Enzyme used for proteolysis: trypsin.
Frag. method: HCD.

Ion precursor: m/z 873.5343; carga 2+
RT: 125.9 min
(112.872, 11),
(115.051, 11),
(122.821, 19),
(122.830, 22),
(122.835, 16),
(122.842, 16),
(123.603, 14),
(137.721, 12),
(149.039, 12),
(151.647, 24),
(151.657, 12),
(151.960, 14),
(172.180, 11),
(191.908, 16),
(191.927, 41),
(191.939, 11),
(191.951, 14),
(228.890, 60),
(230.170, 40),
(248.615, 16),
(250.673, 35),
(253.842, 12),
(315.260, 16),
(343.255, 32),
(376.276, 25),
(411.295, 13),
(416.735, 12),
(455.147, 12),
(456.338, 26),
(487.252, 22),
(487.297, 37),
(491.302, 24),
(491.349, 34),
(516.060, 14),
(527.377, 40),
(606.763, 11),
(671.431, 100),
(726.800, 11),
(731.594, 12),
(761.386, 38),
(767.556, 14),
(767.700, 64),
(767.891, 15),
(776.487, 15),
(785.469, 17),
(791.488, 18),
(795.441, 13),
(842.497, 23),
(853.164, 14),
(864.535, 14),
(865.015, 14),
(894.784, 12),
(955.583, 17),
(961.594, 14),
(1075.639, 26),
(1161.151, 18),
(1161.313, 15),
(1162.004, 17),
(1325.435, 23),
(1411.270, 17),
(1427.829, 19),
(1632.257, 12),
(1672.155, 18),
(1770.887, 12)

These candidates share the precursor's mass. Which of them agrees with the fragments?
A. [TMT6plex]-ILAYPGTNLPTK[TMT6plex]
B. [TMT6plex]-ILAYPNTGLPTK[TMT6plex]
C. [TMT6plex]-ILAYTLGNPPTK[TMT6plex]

C
Matches (b and y ions) = 4 for A, 4 for B and 11 for C.

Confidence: 0.99
Annotated peaks:
- y4, 671.431
- tag ion, 230.170
- b3, 527.377
- b1, 343.255
- b2, 456.338
- b8, 1075.639
- y1, 376.276
- y6, 842.497
- b5, 791.488
- y5, 785.469
- y7, 955.583
- a1, 315.260
- prec-17^2, 865.015
- b7, 961.594
- prec-18^2, 864.535